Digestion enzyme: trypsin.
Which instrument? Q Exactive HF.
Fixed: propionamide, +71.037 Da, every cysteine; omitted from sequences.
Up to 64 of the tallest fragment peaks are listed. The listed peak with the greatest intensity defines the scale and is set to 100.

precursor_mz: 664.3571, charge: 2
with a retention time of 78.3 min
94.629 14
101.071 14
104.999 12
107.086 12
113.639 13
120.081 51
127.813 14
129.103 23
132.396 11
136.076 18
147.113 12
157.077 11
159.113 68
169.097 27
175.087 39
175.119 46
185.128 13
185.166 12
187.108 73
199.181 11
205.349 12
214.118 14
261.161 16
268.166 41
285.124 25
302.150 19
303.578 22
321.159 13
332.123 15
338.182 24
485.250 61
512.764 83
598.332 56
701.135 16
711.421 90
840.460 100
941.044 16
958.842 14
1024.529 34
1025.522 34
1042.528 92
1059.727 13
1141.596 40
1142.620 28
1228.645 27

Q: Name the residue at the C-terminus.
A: Arginine, i.e. R.

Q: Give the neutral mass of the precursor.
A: 1326.700 Da, calculated as (m/z − 1.00728) × 2.

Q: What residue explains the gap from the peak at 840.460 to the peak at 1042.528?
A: The peaks are 202.068 apart, matching tryptophan (W) with oxidation with residue mass 202.074.

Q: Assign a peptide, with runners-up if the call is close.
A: VSVW(ox)ELLFYR
Match confidence: very likely, 90%

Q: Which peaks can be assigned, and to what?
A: 840.46 [y6] | 1042.53 [y7] | 711.42 [y5] | 512.76 [y7-18^2] | 187.11 [b2] | 159.11 [a2] | 485.25 [y3] | 598.33 [y4] | 120.08 [imm F] | 175.12 [y1] | 268.17 [b3-18] | 1141.60 [y8] | 1025.52 [y7-17] | 1024.53 [y7-18] | 169.10 [b2-18] | 1228.65 [y9] | 338.18 [y2] | 302.15 [int(VW(ox))] | 136.08 [imm Y] | 261.16 [int(LF)] | 332.12 [int(W(ox)E)] | 321.16 [y2-17]

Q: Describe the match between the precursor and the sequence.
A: The error is +1.8 ppm relative to the theoretical m/z of 664.3559.

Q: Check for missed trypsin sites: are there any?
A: The peptide contains none.

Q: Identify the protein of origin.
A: Epiplakin 1 (EPPK1, A0A3Q1LMV9), residues 2450 to 2459.

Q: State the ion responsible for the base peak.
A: The annotation at m/z 840.460 is y6, which stands for the last 6 residues (ELLFYR), charge 1+.